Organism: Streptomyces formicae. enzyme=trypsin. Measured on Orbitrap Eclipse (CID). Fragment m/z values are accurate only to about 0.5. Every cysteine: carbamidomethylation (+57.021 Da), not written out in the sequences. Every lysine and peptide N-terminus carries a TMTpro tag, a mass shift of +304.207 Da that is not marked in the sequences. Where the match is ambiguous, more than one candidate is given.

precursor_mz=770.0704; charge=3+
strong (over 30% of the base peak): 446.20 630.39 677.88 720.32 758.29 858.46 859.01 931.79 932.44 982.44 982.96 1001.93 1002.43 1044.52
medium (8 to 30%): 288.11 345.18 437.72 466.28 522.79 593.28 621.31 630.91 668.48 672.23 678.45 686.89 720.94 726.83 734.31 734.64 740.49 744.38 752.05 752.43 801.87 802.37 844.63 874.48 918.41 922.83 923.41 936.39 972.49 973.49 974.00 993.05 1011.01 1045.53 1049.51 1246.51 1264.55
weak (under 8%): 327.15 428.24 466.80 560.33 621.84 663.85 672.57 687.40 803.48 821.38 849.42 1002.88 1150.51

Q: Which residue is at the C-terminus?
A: Alanine, written A.

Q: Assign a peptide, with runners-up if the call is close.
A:
1. IAANEAGINTLDDLFTGPTA [99%]

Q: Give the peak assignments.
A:
288.11,y_3
327.15,y_4-18
345.18,y_4
428.24,y_5-18
446.20,y_5
466.28,b_7(2+)
522.79,b_8(2+)
560.33,b_3
593.28,y_6
621.31,b_10-18(2+)
630.39,b_10(2+)
677.88,b_11-18(2+)
686.89,b_11(2+)
744.38,b_12(2+)
801.87,b_13(2+)
821.38,y_8
849.42,b_14-18(2+)
858.46,b_14(2+)
874.48,b_6
918.41,y_9-18
931.79,b_15(2+)
936.39,y_9
973.49,b_16-18(2+)
982.44,b_16(2+)
1001.93,b_17-18(2+)
1011.01,b_17(2+)
1044.52,b_8
1045.53,b_8 13C
1049.51,y_10
1150.51,y_11
1264.55,y_12